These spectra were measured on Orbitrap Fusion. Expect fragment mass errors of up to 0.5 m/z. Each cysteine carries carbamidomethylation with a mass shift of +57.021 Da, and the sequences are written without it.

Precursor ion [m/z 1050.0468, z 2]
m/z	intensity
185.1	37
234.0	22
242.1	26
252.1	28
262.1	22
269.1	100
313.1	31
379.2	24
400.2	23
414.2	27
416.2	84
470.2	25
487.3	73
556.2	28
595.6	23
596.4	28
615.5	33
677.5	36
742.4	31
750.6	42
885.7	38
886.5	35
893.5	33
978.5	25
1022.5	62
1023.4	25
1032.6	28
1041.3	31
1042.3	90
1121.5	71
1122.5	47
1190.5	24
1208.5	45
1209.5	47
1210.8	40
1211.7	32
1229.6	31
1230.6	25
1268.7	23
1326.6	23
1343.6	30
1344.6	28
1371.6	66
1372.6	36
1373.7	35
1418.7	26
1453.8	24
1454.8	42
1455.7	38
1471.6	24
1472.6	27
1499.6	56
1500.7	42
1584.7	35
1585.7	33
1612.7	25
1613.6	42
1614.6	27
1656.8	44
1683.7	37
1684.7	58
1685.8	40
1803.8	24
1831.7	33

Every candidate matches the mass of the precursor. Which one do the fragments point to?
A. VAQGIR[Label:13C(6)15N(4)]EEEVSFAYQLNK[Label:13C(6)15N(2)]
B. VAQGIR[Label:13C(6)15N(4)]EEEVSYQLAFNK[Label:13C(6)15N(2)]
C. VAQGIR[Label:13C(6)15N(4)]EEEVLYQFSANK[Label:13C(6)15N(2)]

Candidate B. b and y ions matched: 6 for A, 13 for B and 5 for C.

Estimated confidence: 99%
Assigned peaks:
252.1 → y2-NH3
269.1 → y2
416.2 → y3
470.2 → y4-NH3
487.3 → y4
893.5 → b8
978.5 → y8
1022.5 → b9
1023.4 → b9 isotope
1041.3 → p-H2O++
1121.5 → b10
1122.5 → b10 isotope
1190.5 → b11-H2O
1208.5 → b11
1371.6 → b12
1372.6 → b12 isotope
1471.6 → a13
1499.6 → b13
1500.7 → b13 isotope
1612.7 → b14
1683.7 → b15